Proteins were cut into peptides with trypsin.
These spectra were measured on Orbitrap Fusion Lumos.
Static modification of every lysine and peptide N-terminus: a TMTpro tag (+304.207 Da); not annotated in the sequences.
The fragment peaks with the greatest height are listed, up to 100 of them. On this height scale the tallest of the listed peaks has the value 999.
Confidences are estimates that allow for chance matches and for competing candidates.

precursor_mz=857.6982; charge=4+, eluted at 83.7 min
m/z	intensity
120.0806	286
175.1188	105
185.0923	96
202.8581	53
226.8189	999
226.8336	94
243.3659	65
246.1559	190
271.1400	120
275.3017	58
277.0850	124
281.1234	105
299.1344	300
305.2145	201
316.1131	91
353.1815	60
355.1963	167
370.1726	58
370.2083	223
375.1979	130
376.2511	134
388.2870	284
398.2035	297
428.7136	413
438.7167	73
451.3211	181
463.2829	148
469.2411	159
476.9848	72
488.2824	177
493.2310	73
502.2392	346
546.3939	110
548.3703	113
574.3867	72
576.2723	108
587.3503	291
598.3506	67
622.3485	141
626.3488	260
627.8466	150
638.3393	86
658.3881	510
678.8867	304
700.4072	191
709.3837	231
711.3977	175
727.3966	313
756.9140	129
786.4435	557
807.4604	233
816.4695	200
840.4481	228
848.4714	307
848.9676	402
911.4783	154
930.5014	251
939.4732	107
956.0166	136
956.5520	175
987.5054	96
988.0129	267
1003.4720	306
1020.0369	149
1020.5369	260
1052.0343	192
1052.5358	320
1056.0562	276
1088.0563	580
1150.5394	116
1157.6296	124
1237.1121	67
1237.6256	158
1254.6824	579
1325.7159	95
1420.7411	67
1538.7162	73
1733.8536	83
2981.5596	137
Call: ASYTM[Oxidation]EFLKYDEAPSNVAQAVIEAR
Conf.: 99%
Calculated mass: 3426.7627 Da; Mass error: +0.3 ppm; Backbone bonds with an ion: 19 of 24; Order not shown by the fragments: M5-E6, L8-K9, Y10-D11, S15-N16, V17-A18
Peak annotations: 120.0806 (immonium F) | 175.1188 (y1) | 246.1559 (y2) | 271.1400 (internal AQA) | 281.1234 (internal PSN-H2O) | 299.1344 (internal PSN) | 305.2145 (cleaved tag) | 316.1131 (internal DEA) | 370.1726 (internal APSN) | 370.2083 (internal VAQA) | 375.1979 (y3) | 376.2511 (b1) | 398.2035 (internal PSNV) | 463.2829 (b2) | 469.2411 (internal PSNVA) | 488.2824 (y4) | 587.3503 (y5) | 598.3506 (a3) | 626.3488 (b3) | 627.8466 (y12²⁺) | 658.3881 (y6) | 709.3837 (b4-H2O) | 711.3977 (internal KYD) | 727.3966 (b4) | 786.4435 (y7) | 848.4714 (b9²⁺) | 848.9676 (b9²⁺ isotope) | 939.4732 (b6-CH4SO) | 956.5520 (y9) | 987.5054 (b11²⁺) | 1003.4720 (b6) | 1052.0343 (b12²⁺) | 1052.5358 (b12²⁺ isotope) | 1150.5394 (b7) | 1157.6296 (y11) | 1254.6824 (y12) | 1325.7159 (y13)